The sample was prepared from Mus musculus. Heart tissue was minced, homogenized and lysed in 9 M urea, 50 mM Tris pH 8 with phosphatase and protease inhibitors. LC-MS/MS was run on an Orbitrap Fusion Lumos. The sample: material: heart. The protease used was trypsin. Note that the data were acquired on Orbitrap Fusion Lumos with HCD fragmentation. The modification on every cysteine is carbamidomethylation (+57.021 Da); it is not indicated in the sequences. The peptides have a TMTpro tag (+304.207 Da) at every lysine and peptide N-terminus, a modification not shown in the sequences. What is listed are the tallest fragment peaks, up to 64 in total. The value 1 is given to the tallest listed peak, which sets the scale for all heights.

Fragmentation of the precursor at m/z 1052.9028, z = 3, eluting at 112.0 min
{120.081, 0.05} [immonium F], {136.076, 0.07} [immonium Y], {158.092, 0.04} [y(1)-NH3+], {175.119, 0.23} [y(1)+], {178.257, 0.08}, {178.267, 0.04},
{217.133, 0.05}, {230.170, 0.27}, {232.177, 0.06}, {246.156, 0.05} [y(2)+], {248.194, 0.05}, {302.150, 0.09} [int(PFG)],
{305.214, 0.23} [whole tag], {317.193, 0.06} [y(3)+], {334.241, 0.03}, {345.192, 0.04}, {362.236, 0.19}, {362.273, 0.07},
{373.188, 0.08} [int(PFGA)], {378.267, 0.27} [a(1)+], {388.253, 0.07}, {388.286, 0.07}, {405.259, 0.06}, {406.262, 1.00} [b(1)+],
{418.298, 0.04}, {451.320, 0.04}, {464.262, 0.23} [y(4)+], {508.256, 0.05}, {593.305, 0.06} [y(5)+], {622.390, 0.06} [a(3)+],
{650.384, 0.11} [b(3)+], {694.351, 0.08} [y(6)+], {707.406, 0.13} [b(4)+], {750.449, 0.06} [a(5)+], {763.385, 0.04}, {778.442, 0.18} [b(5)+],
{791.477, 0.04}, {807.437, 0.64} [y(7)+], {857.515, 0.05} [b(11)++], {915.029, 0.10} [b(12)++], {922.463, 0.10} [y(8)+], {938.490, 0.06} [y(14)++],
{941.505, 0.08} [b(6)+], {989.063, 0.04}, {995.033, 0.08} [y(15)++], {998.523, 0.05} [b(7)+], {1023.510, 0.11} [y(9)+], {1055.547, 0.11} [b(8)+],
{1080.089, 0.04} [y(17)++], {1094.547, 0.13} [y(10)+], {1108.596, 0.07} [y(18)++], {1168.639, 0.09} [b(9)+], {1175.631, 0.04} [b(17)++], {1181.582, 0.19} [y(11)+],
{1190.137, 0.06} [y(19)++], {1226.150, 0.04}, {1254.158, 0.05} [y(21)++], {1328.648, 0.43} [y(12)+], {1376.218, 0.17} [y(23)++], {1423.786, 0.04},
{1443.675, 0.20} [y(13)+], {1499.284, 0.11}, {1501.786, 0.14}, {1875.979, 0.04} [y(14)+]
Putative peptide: TPFGAYGGLLKDFSATDLTEFAAR (0.99)
Mods: only the fixed ones
Chemical formula: C133[13C]14H224N30[15N]4O42
Error: +2.4 ppm
Cleavages seen: 22 of 23
From protein: 3-ketoacyl-CoA thiolase, mitochondrial (Acaa2, Q8BWT1)
Residues: 15-38
Species: Mus musculus
Observed mass: 3155.687 Da
Residues the ladder does not order: P2-F3